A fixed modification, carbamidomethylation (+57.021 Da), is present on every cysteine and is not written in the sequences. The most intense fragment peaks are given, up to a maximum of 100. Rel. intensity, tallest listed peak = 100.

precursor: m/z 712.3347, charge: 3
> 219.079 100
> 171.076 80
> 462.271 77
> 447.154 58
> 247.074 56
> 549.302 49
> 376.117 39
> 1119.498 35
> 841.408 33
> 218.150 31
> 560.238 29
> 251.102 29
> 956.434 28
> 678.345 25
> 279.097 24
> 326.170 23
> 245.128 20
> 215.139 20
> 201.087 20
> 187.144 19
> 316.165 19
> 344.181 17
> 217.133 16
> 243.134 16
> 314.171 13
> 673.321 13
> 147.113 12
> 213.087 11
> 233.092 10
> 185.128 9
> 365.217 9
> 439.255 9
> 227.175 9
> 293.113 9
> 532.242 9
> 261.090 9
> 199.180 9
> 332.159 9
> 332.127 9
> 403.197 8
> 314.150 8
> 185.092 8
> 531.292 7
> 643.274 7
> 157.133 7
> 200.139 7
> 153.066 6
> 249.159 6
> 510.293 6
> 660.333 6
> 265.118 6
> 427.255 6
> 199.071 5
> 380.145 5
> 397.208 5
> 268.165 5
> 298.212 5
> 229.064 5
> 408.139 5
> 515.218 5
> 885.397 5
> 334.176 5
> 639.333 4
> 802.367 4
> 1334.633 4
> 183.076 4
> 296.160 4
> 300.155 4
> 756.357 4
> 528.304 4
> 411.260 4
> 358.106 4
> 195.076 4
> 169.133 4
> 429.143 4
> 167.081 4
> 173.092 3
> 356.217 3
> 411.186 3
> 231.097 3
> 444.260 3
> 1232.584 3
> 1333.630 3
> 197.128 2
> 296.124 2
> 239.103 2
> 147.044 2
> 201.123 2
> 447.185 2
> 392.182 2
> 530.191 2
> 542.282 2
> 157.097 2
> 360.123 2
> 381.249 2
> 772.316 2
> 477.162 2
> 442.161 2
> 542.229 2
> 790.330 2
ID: DMEAILETIYDYESPFAK
Confidence in the match: 0.99
Calculated mass: 2133.9816 Da
Error: +0.3 ppm
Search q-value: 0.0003
Neutral mass: 2133.982 Da
Order taken from the database: D1-M2
Identified fragments: 147.113 is y1+; 157.097 is internal-SP-CO; 157.133 is internal-AI-CO; 167.081 is internal-SP-H2O; 173.092 is internal-EA-CO; 183.076 is internal-EA-H2O; 185.092 is internal-SP; 185.128 is internal-AI; 187.144 is internal-TI-CO; 197.128 is internal-TI-H2O; 199.180 is internal-IL-CO; 200.139 is y2-H2O+; 201.087 is internal-EA; 201.123 is y2-NH3+; 213.087 is internal-ET-H2O; 215.139 is internal-TI; 217.133 is internal-PF-CO; 218.150 is y2+; 219.079 is a2+; 227.175 is internal-IL; 229.064 is b2-H2O+; 231.097 is internal-ET; 243.134 is internal-LE; 245.128 is internal-PF; 247.074 is b2+; 251.102 is internal-YD-CO; 261.090 is internal-ME; 265.118 is internal-YE-CO; 279.097 is internal-YD; 293.113 is internal-YE; 296.160 is internal-EAI-H2O; 298.212 is internal-AIL; 314.150 is internal-SPF-H2O; 314.171 is internal-EAI; 316.165 is internal-PFA; 326.170 is internal-LET-H2O; 332.127 is internal-MEA; 332.159 is internal-SPF; 344.181 is internal-LET; 356.217 is internal-ILE; 358.106 is b3-H2O+; 365.217 is y3+; 376.117 is b3+; 380.145 is internal-YES; 392.182 is internal-IYD; 403.197 is internal-SPFA; 408.139 is internal-DYE; 427.255 is internal-EAIL; 429.143 is b4-H2O+; 442.161 is internal-YDY; 444.260 is y4-H2O+; 447.154 is b4+; 462.271 is y4+; 531.292 is y5-H2O+; 532.242 is a5+; 542.229 is b5-H2O+; 549.302 is y5+; 560.238 is b5+; 660.333 is y6-H2O+; 673.321 is b6+; 678.345 is y6+; 802.367 is b7+; 841.408 is y7+; 885.397 is b8-H2O+; 956.434 is y8+; 1119.498 is y9+; 1232.584 is y10+; 1333.630 is y11+; 1334.633 is y11+ iso1

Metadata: Peptides were produced with trypsin as the protease. The instrument was Q Exactive, and the fragmentation method was HCD.